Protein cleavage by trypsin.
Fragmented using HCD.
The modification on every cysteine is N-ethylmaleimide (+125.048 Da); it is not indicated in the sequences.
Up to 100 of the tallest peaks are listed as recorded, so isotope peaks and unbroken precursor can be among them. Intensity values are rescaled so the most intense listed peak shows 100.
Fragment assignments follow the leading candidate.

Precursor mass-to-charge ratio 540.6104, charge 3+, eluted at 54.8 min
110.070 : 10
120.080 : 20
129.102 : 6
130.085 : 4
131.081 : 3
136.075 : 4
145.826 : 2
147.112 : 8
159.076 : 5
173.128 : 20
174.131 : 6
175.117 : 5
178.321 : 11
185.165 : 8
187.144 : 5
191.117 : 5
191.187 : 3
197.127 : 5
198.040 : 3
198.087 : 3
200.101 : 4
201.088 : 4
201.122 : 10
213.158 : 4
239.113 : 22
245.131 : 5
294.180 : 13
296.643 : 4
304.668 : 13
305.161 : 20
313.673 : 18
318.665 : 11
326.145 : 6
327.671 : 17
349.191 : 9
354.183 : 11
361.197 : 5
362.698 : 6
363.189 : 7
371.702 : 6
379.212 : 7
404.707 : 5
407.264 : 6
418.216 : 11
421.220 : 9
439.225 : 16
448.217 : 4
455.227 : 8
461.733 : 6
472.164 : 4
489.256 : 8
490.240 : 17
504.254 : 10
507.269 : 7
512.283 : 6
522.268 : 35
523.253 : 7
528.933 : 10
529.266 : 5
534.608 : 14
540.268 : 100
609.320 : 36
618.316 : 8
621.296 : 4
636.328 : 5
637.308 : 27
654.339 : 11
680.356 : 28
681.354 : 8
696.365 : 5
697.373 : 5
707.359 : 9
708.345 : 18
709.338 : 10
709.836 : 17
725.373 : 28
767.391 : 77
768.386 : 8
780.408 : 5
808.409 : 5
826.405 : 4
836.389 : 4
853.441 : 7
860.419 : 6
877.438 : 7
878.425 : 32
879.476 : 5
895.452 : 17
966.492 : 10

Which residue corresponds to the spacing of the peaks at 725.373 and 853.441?
A residue mass of 128.059, that of glutamine (Q), matches the observed gap of 128.068.

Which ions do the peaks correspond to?
y1 147.112
y2 294.180
y3 407.264
y5 609.320
y5++ 305.161
y6 680.356
y7 767.391
y8 895.452
y9 966.492
b3 379.212
b4 507.269
b5 654.339
b5++ 327.671
b6 725.373
b6++ 363.189
b7 853.441
y1-H2O 129.102
y1-NH3 130.085
y8-H2O 877.438
y8-NH3 878.425
y8-H2O++ 439.225
b3-H2O 361.197
b4-H2O 489.256
b4-NH3 490.240
b4-H2O++ 245.131
b5-H2O 636.328
b5-NH3 637.308
b5-H2O++ 318.665
b6-H2O 707.359
b6-NH3 708.345
b6-H2O++ 354.183
b7-NH3 836.389
b7-H2O++ 418.216
b8-H2O++ 461.733
a6 697.373
prec-H2O+++ 534.608
int(SA-CO) 131.081
int(SA) 159.076
int(AQ) 200.101
immonium H 110.070
immonium F 120.080
y6 iso1 681.354

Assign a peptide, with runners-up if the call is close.
QIHQFAQSASDLFK [very high]

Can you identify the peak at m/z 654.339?
The peak at m/z 654.339 is the ion b5, which here means the first 5 residues (QIHQF), charge 1+.

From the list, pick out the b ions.
b3, b4, b5, b6 and b7.